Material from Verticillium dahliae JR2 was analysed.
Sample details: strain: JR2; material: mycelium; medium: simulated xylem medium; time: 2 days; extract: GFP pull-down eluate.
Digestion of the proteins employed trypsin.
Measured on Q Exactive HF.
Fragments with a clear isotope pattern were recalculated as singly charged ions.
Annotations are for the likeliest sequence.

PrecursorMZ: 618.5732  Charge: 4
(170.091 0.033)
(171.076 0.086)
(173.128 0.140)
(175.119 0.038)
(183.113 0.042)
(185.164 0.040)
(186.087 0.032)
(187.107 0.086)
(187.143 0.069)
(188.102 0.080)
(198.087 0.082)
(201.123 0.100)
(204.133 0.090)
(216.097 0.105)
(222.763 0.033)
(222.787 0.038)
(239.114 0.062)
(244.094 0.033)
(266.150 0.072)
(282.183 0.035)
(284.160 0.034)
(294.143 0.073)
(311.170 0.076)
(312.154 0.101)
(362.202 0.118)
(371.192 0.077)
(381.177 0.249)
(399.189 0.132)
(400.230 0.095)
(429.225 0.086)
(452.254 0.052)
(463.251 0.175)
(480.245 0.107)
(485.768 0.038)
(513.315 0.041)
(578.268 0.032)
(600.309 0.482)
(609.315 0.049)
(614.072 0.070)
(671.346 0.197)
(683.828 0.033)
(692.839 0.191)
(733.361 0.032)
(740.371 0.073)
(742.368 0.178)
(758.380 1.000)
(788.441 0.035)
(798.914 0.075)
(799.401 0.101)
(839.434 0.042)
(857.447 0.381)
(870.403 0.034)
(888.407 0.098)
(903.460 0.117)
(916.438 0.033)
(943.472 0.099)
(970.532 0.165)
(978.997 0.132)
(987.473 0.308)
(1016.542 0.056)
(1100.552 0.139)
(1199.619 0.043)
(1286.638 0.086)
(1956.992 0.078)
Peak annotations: 204.133 is y2 +GK, 362.202 is y4 +SA, 463.251 is y5 +T, 600.309 is y6 +H, 671.346 is y7 +A, 758.380 is y8 +S, 857.447 is y9 +V, 429.225 is y9²⁺, 970.532 is y10 +L, 485.768 is y10²⁺, 943.472 is y18²⁺, 1956.992 is y19 +A, 978.997 is y19²⁺, 216.097 is b2 +QS, 187.107 is y2-NH3, 740.371 is y8-H2O, 839.434 is y9-H2O, 198.087 is b2-H2O, 311.170 is b3-H2O, 312.154 is b3-NH3, 399.189 is b4-NH3, 692.839 is b13-H2O²⁺, 742.368 is b14-H2O²⁺, 798.914 is b15-H2O²⁺, 799.401 is b15-NH3²⁺, 188.102 is a2, 614.072 is prec-H2O⁴⁺, 173.128 is int(SL-CO), 183.113 is int(SL-H2O), 201.123 is int(SL), 239.114 is int(HT)
Likeliest peptide: QSLSVASIERDESVLVSAHTSAGK (prob. 90%)
Mods: none
Elemental formula: C103H175N31O39
Calculated monoisotopic mass: 2470.2663 Da
Intensity explained: 67%
Bonds covered: 11 of 23
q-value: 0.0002
Termini: one end was not made by the enzyme
Order taken from the database: Q1-S2, L3-V5, S7-V14, S21-A22, G23-K24